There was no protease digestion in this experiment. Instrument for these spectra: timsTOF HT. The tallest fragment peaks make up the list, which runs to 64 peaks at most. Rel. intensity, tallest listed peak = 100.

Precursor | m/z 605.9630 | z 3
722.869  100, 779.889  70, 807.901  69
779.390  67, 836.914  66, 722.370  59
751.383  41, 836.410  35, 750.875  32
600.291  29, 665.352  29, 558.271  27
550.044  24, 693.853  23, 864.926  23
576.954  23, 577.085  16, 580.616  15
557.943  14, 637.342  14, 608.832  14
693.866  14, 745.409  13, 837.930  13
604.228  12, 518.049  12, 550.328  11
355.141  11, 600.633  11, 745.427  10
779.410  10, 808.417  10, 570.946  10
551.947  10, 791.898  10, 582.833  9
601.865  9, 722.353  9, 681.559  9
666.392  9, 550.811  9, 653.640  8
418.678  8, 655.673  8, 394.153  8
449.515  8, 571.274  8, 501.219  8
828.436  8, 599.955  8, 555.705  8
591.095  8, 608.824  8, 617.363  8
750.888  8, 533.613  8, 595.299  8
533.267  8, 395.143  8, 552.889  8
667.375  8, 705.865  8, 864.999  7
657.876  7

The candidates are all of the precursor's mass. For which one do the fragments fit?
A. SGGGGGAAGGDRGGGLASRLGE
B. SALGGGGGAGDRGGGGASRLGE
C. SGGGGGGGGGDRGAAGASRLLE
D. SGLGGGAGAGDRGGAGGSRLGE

C fits best.

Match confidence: 0.99
Assignments: 355.141 -> b6-H2O+, 550.811 -> y11++, 557.943 -> y20+++, 576.954 -> y21+++, 599.955 -> parent-H2O+++, 600.291 -> parent-NH3+++, 617.363 -> y5+, 665.352 -> y14++, 693.853 -> y15++, 722.370 -> y16++, 722.869 -> y16++ 13C, 745.427 -> y7+, 750.875 -> y17++, 751.383 -> y17++ 13C, 779.390 -> y18++, 779.889 -> y18++ 13C, 807.901 -> y19++, 836.410 -> y20++, 836.914 -> y20++ 13C, 864.926 -> y21++